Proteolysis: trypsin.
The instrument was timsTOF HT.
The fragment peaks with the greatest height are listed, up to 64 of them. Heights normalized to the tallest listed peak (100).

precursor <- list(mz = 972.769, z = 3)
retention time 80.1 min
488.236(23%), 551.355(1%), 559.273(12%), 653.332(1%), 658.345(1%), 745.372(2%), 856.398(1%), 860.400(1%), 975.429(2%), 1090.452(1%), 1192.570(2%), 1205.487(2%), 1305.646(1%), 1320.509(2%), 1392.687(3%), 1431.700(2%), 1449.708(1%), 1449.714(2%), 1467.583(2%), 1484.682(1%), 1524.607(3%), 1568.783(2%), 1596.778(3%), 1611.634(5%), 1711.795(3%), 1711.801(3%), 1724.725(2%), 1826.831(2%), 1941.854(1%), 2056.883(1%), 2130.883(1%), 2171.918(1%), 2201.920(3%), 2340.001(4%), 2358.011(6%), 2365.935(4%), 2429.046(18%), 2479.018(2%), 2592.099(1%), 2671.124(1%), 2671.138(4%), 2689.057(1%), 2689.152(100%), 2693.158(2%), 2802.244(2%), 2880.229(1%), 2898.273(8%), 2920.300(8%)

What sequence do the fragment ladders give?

For precursor m/z 972.769 and charge 3+: neutral mass 2915.285 Da.

y series, read from the C-terminus, beginning at water plus a proton (19.018):
y 488.236: +469.218 = a gap (residues unknown)
y 559.273: +71.037 = A
y 658.345: +99.072 = V
y 745.372: +87.027 = S
y 860.400: +115.028 = D
y 975.429: +115.029 = D
y 1090.452: +115.023 = D
y 1205.487: +115.035 = D
y 1320.509: +115.022 = D
y 1467.583: +147.074 = F
y 1524.607: +57.024 = G
y 1611.634: +87.027 = S
y 1724.725: +113.091 = L/I
y 2365.935: +641.210 = a gap (residues unknown)
y 2479.018: +113.083 = L/I
y 2592.099: +113.081 = L/I
y 2689.152: +97.053 = P
y 2802.244: +113.092 = L/I
Between the last y ion and the whole peptide (MH+): 114.05 = N

b ladder as read from the N-terminus, with a proton (1.007) as the base:
b 551.355: +550.348 = a gap (residues unknown)
b 1192.570: +641.215 = a gap (residues unknown)
b 1305.646: +113.076 = L/I
b 1392.687: +87.041 = S
b 1449.708: +57.021 = G
b 1596.778: +147.070 = F
b 1711.801: +115.023 = D
b 1826.831: +115.030 = D
b 1941.854: +115.023 = D
b 2056.883: +115.029 = D
b 2171.918: +115.035 = D
b 2358.011: +186.093 = a gap that could be W, or S + V
b 2429.046: +71.035 = A
Last b ion to whole peptide (MH+, less water): 469.24 = a gap (residues unknown)

These singly charged ions give only part of the sequence: NLPLL[gap 641.215]LSGFDDDDDSVA[gap 469.218]. Leu and Ile weigh the same, so both are written L.

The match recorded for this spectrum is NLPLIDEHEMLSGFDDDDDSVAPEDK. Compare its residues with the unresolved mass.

DEHEM accounts for the 641.215 gap (calc. 641.212).
PEDK accounts for the 469.218 gap (calc. 469.217).
Peptide mass: 2915.265 Da (calculated).

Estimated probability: 99%
Interpreted peaks: y4 (488.236), b5 (551.355), y5 (559.273), b11^2 (653.332), y6 (658.345), y7 (745.372), b15^2 (856.398), y8 (860.400), y9 (975.429), y10 (1090.452), b10 (1192.570), y11 (1205.487), b11 (1305.646), y12 (1320.509), b12 (1392.687), b13-H2O (1431.700), b13 (1449.708), y13 (1467.583), y14 (1524.607), a14 (1568.783), b14 (1596.778), y15 (1611.634), b15 (1711.801), y16 (1724.725), b16 (1826.831), b17 (1941.854), b18 (2056.883), b19 (2171.918), b21-H2O (2340.001), b21 (2358.011), y21 (2365.935), b22 (2429.046), y22 (2479.018), y23 (2592.099), y24-H2O (2671.138), y24 (2689.152), y25 (2802.244)